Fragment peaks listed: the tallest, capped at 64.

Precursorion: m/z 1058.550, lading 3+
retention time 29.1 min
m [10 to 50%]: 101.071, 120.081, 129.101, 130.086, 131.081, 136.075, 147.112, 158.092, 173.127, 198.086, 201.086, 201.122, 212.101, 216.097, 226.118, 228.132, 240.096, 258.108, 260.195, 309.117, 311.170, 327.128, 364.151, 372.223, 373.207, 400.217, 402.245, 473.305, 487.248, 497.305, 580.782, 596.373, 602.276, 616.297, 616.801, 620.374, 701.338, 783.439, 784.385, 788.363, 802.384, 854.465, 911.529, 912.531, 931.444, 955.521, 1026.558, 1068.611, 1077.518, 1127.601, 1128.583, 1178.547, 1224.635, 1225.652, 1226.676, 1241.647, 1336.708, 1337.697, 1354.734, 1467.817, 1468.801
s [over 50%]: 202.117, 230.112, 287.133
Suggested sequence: (cam)-TAGISDVTFQTAEQSLILNTATAYFNVLK
Est. probability: 75%
Alternative assignments: none of these (25%)
Interpreted peaks:
101.071,imm Q
120.081,imm F
129.101,y1-H2O+
130.086,y1-NH3+
131.081,a1+
136.075,imm Y
147.112,y1+
173.127,int IS-CO
198.086,int QS-H2O
201.086,int AE
201.122,int IS
202.117,a2+
212.101,b2-H2O+
216.097,int QS
228.132,int LN
230.112,b2+
240.096,int EQ-H2O
258.108,int EQ
260.195,y2+
287.133,b3+
372.223,a4+
400.217,b4+
473.305,y4+
487.248,b5+
602.276,b6+
620.374,y5+
701.338,b7+
783.439,y6+
784.385,b8-H2O+
802.384,b8+
854.465,y7+
931.444,b9-H2O+
955.521,y8+
1026.558,y9+
1077.518,b10+
1127.601,y10+
1178.547,b11+
1224.635,y11-NH3+
1241.647,y11+
1336.708,y12-H2O+
1337.697,y12-NH3+
1354.734,y12+
1467.817,y13+

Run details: Protease used: trypsin. Peptides were fragmented with HCD and the spectra were recorded on Q Exactive HF.